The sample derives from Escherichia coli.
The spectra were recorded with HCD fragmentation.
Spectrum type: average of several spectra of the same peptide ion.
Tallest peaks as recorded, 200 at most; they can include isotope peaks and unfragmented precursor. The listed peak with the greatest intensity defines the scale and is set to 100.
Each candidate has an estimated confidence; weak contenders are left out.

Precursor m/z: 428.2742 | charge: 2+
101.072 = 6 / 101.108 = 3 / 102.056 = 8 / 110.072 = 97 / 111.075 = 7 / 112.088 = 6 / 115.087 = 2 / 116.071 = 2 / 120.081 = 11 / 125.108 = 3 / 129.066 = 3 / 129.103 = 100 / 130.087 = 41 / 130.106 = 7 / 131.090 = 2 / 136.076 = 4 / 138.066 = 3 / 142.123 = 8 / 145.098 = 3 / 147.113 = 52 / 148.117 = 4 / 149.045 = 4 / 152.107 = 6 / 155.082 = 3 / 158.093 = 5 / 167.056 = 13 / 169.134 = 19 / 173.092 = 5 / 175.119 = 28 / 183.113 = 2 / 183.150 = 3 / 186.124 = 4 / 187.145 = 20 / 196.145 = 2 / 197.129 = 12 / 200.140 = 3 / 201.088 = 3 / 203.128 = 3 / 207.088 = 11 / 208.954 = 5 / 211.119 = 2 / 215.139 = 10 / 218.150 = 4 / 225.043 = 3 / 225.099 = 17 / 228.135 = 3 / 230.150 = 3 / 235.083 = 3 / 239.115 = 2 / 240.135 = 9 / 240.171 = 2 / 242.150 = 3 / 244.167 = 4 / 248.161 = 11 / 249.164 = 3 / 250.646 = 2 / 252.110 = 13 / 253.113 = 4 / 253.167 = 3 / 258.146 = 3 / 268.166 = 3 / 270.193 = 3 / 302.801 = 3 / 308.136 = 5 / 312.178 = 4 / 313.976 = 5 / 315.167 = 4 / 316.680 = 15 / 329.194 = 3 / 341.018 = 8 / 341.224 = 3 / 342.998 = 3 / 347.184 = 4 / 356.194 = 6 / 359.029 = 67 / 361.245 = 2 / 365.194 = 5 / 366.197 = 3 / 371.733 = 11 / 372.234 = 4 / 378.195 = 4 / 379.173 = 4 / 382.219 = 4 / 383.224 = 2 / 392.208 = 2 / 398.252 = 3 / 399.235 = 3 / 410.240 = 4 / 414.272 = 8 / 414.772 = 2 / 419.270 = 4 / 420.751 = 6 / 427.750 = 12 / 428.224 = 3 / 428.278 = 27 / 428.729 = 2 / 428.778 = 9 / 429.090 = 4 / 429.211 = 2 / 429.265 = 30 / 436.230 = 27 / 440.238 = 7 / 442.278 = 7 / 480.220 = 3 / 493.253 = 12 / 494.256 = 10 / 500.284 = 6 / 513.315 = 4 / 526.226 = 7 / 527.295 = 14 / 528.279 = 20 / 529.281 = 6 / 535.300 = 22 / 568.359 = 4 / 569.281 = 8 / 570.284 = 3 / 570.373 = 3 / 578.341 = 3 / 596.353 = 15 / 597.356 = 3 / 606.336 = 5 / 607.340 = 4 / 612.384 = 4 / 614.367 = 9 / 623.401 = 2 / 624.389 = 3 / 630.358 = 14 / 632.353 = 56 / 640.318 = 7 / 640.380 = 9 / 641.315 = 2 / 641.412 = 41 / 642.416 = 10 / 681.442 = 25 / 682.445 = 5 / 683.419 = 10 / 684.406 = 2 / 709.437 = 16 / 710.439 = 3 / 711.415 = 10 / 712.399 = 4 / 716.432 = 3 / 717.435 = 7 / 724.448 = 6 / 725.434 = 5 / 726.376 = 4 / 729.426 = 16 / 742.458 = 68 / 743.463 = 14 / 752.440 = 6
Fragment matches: 129.103 y1-18; 742.458 y7; 147.113 y1; 641.412 y6; 130.087 y1-17; 428.278 precursor(2+); 681.442 a7; 187.145 a2; 709.437 b7; 596.353 b6; 743.463 y7 M+1; 197.129 b2-18; 371.733 y7(2+); 215.139 b2; 642.416 y6 M+1; 428.778 precursor(2+) M+1; 414.272 y4; 442.278 b4; 130.106 y1-18 M+1; 724.448 y7-18; 112.088 immonium R-17; 682.445 a7 M+1; 725.434 y7-17; 568.359 a6; 382.219 int(ARPG); 372.234 y7(2+) M+1; 148.117 y1 M+1; 419.270 precursor-18(2+); 329.194 int(TAR); 570.373 y5; 710.439 b7 M+1; 597.356 b6 M+1; 624.389 y6-17; 578.341 b6-18; 268.166 b3-18; 101.108 immonium K; 383.224 int(ARPG) M+1; 131.090 y1-17 M+1
Top hit: LTARPGIK, 0.99
Modified residues: none; Matched intensity: 38%; Order taken from the database: P5-G6